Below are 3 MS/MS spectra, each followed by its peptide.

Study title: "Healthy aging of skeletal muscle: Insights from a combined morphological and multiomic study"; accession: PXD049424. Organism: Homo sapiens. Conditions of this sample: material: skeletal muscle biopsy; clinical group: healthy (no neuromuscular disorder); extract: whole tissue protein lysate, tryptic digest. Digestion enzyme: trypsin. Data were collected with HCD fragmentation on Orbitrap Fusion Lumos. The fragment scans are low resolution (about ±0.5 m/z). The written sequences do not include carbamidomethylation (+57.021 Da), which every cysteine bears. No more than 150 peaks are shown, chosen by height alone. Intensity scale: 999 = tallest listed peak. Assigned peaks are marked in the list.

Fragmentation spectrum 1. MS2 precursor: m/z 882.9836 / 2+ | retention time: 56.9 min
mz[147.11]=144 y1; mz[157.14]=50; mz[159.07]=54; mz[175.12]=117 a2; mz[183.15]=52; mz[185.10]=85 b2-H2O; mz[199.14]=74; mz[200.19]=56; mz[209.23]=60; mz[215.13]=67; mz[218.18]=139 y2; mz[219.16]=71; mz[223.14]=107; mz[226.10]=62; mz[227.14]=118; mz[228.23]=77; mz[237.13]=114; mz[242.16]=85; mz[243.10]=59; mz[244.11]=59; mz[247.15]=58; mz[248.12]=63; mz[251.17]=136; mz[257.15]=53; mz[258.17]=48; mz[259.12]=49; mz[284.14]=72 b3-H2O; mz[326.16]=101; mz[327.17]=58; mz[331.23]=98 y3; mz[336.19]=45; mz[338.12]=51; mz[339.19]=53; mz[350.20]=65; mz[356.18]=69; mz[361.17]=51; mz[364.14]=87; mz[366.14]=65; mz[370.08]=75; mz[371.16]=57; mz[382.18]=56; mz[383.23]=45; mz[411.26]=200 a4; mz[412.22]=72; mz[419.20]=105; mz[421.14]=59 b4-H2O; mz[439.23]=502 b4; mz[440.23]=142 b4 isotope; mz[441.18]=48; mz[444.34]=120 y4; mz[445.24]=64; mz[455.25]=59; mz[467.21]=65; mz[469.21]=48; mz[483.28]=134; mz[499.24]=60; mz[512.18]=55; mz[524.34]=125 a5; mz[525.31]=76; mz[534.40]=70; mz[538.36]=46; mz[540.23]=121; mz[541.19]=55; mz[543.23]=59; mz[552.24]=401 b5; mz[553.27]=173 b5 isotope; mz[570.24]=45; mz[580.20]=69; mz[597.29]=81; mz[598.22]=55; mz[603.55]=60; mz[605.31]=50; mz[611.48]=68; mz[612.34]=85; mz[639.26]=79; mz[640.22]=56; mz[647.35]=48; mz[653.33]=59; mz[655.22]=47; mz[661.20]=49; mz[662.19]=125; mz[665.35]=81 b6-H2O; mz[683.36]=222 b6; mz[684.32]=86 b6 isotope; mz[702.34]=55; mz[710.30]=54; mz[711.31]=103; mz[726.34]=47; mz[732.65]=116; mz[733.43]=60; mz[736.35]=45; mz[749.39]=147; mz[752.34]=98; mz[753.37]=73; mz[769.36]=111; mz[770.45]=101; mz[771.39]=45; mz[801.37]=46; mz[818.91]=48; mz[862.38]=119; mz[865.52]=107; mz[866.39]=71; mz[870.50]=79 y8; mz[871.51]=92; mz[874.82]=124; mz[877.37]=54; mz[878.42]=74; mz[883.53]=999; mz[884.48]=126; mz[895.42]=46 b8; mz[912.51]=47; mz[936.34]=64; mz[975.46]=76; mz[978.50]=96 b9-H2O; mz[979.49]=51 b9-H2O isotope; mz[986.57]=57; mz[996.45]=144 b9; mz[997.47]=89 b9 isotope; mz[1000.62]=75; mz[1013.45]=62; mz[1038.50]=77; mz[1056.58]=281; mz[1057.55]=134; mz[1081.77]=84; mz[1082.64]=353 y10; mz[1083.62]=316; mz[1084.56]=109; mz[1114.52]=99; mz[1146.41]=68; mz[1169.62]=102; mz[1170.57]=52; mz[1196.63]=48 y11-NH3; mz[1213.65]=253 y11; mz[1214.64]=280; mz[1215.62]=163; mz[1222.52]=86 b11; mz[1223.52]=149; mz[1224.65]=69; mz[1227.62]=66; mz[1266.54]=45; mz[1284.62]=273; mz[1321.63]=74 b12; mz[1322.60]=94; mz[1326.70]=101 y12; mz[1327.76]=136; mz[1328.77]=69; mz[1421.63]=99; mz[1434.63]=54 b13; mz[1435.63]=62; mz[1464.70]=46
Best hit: TTVHIMPDTPEVLLAK 99%

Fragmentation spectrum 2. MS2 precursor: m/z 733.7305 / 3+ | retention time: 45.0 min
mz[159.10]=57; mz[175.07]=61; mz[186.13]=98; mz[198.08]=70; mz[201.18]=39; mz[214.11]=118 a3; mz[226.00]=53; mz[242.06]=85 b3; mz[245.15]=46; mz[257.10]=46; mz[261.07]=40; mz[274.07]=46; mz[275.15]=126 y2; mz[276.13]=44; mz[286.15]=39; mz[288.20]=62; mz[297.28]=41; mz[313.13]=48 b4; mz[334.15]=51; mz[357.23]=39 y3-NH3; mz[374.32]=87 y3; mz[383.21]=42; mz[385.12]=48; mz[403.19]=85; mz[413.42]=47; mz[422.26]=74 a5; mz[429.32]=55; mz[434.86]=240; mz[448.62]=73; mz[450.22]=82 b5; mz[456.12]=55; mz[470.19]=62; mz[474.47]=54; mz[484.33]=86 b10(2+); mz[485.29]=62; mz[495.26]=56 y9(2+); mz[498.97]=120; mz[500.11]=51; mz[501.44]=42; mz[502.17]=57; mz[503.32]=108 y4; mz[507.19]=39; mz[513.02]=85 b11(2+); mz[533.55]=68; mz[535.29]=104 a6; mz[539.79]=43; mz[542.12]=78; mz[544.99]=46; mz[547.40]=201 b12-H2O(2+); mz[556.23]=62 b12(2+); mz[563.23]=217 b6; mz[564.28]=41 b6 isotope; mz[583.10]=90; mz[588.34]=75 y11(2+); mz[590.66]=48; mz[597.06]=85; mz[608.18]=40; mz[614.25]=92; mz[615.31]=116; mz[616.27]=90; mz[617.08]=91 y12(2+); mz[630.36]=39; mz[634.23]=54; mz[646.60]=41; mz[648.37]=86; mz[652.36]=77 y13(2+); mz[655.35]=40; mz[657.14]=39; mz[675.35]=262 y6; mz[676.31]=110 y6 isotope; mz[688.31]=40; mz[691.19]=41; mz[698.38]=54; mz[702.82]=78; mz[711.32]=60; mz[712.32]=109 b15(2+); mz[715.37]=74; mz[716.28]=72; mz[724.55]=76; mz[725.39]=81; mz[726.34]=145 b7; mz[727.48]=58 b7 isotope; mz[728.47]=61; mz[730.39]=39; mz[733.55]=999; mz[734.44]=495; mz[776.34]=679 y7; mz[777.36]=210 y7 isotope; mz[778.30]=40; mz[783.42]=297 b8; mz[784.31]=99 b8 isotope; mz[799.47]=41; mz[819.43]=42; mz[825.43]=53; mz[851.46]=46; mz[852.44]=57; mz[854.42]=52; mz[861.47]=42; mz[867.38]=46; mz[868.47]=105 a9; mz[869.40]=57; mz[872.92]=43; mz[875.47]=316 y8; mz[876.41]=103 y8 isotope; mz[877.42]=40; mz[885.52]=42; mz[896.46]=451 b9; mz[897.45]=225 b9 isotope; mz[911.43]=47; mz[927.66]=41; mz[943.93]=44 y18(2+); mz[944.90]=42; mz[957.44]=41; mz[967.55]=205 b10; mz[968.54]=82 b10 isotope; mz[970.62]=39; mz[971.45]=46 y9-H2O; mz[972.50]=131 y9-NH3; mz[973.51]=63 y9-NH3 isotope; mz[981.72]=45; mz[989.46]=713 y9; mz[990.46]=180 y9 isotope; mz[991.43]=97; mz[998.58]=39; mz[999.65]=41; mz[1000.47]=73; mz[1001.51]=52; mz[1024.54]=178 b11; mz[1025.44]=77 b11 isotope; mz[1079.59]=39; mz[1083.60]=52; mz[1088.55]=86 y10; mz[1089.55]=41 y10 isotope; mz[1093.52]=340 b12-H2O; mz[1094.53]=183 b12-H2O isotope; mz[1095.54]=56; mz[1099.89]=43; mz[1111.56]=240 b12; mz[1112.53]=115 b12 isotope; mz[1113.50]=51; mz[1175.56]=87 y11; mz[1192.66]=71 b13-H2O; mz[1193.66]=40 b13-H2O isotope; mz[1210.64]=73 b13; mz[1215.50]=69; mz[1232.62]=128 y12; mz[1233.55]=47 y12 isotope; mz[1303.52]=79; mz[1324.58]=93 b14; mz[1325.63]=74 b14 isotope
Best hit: AGLAHLYGIAGSVNVTGDEVKK 99%

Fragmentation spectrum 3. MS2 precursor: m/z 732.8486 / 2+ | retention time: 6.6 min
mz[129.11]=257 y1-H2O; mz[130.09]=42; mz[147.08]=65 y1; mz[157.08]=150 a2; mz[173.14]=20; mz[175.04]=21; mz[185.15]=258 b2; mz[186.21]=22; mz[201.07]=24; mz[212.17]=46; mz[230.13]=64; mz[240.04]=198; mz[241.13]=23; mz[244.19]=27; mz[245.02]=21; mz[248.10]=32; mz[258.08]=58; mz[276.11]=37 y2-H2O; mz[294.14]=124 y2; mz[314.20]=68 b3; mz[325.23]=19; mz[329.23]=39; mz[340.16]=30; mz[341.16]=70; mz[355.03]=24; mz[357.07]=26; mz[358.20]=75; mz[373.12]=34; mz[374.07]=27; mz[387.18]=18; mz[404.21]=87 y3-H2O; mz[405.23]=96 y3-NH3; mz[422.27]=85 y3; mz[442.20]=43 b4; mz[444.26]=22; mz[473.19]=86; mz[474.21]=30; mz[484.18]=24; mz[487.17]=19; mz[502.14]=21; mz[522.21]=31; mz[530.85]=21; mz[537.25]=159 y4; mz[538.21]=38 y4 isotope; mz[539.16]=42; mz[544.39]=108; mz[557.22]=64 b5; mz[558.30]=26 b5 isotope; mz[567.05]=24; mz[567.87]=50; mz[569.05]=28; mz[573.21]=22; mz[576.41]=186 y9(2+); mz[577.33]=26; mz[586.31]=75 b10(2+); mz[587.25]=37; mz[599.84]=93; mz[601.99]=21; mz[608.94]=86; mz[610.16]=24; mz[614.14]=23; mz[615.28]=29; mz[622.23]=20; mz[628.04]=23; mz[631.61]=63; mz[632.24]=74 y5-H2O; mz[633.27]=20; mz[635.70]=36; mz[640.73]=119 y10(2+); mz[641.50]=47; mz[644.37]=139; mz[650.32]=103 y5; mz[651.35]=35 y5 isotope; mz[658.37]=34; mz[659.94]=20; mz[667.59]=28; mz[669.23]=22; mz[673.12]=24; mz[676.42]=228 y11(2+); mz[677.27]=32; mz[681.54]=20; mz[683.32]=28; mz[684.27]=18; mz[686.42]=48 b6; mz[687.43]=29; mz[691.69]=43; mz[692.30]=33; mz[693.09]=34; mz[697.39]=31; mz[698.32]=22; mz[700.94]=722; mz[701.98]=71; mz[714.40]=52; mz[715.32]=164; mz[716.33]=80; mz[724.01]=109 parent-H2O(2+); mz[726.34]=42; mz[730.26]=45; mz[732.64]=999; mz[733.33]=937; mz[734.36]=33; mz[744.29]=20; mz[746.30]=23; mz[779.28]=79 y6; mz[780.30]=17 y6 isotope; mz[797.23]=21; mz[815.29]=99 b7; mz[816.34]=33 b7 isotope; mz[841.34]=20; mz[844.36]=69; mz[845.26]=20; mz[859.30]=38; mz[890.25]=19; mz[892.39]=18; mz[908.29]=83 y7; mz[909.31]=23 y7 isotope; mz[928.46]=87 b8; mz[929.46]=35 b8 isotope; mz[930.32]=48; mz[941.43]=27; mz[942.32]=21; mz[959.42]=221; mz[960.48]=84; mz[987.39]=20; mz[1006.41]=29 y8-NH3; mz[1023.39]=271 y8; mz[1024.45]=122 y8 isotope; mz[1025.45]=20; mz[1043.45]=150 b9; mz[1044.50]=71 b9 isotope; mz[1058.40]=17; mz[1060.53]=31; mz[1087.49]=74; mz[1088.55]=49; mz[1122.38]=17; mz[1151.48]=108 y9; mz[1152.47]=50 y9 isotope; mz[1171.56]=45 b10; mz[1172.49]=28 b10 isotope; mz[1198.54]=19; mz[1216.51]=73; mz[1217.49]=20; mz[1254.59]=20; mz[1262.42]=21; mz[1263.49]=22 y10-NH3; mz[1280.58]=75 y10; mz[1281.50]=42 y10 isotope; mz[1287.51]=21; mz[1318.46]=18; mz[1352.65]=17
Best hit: IAEKDEEIDQM(+15.99)K 99%